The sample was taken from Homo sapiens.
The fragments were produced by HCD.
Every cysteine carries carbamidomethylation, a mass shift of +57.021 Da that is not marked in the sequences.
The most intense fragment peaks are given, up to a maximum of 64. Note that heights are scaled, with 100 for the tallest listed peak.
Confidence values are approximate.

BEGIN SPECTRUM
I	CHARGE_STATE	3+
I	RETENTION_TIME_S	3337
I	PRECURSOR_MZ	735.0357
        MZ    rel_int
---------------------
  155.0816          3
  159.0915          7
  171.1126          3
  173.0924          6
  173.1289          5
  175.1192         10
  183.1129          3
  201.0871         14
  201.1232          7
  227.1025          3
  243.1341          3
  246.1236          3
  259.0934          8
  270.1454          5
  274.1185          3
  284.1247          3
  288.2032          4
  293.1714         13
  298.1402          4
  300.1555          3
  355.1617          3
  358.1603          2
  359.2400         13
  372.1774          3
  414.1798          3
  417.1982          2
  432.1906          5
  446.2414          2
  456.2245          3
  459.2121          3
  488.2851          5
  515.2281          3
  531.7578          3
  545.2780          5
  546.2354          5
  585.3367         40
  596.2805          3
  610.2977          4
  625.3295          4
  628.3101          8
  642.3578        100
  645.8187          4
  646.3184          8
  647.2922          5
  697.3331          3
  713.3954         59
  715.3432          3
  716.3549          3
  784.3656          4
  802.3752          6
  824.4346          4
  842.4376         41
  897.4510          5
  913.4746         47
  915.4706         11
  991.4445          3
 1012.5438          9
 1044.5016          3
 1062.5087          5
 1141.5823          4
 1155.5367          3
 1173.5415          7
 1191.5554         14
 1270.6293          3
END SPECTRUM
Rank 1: LSSWATSSIEEVAEAGPEALR
Posterior probability: 0.99
Chemical formula: C95H151N25O35
Error: +2.2 ppm
Order not fixed by the main ion series: L1-S2, S3-A5, S7-I9
Peaks accounted for:
m/z 155.0816: int GP
m/z 159.0915: imm. W
m/z 171.1126: int VA
m/z 173.0924: int AT
m/z 173.1289: a2
m/z 175.1192: y1
m/z 183.1129: b2-H2O
m/z 201.0871: int AE
m/z 201.1232: b2
m/z 227.1025: int PE
m/z 243.1341: int IE
m/z 246.1236: int SW-CO
m/z 259.0934: int EE
m/z 270.1454: b3-H2O
m/z 274.1185: int SW
m/z 284.1247: int GPE
m/z 288.2032: y2
m/z 293.1714: y5++
m/z 298.1402: int PEA
m/z 300.1555: int EVA
m/z 355.1617: int EAGP
m/z 358.1603: int EEV
m/z 359.2400: y3
m/z 372.1774: int IEE
m/z 417.1982: int SSIE
m/z 432.1906: int SSWA
m/z 456.2245: b4-H2O
m/z 459.2121: int SIEE
m/z 488.2851: y4
m/z 545.2780: b5
m/z 585.3367: y5
m/z 625.3295: y6-NH3
m/z 628.3101: b6-H2O
m/z 642.3578: y6
m/z 646.3184: b6
m/z 713.3954: y7
m/z 715.3432: b7-H2O
m/z 802.3752: b8-H2O
m/z 824.4346: y8-H2O
m/z 842.4376: y8
m/z 913.4746: y9
m/z 1012.5438: y10
m/z 1044.5016: b10-H2O
m/z 1062.5087: b10
m/z 1141.5823: y11
m/z 1173.5415: b11-H2O
m/z 1191.5554: b11
m/z 1270.6293: y12